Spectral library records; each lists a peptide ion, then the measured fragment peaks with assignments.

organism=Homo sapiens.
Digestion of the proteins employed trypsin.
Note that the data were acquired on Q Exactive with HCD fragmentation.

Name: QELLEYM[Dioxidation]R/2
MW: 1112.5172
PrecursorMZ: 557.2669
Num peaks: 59
83.061 9
84.045 24 Imm-E-H2O
84.082 6
86.097 100 Imm-L/I
88.040 1
101.072 8 a1+
102.056 8 Imm-E
110.072 6
112.088 5 Imm-R-NH3
115.087 1
116.071 1
120.081 9
129.066 6
129.103 8
130.087 2
136.043 4
136.076 8 Imm-Y
147.113 5
158.093 7 y1-NH3+
167.082 4
173.129 1
175.119 20 y1+
185.092 1
195.077 10
197.128 1
199.181 7 LL-CO internal
206.060 5
210.025 1
212.103 30
213.087 7
215.140 5 EL-CO internal
227.176 4 LL internal
230.114 9 a2+
240.098 25 b2-H2O+
241.083 7 b2-NH3+
243.134 5 EL internal
258.109 8 b2+
321.124 7 y2-NH3+
326.171 4
327.103 3 YM[Dioxidation] internal
338.150 5 y2+
353.183 8 b3-H2O+
354.164 6 b3-NH3+
371.194 4 b3+
438.141 1
451.909 4
466.268 2 b4-H2O+
484.187 5 y3-NH3+
501.214 30 y3+
539.259 3
544.351 1
548.259 16 p-H2O++
595.307 1 b5-H2O+
612.245 8 y4-H2O+
630.257 37 y4+
743.341 29 y5+
758.379 2 b6-H2O+
856.425 30 y6+
985.456 3
Estimated confidence: 0.90

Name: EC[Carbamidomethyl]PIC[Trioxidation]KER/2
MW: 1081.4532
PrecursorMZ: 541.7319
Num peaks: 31
84.045 30 Imm-E-H2O
84.081 7 Imm-K-NH3
86.097 12 Imm-L/I
101.071 6
102.055 18 a1+
129.066 63
129.102 19
130.086 3
136.076 5
147.076 27
173.092 7
175.119 61 y1+
183.150 35 PI-CO internal
211.145 5 PI internal
244.076 15
254.187 10
262.087 4 a2+
262.151 11
269.121 5
272.070 14 b2-H2O+
286.151 7 y2-H2O+
290.081 6 b2+
304.162 100 y2+
388.194 7 y6-H2O++
397.195 43 y6++
397.702 12
432.256 35 y3+
570.335 6
583.250 15 y4+
696.322 5
793.382 14 y6+
Estimated confidence: 0.90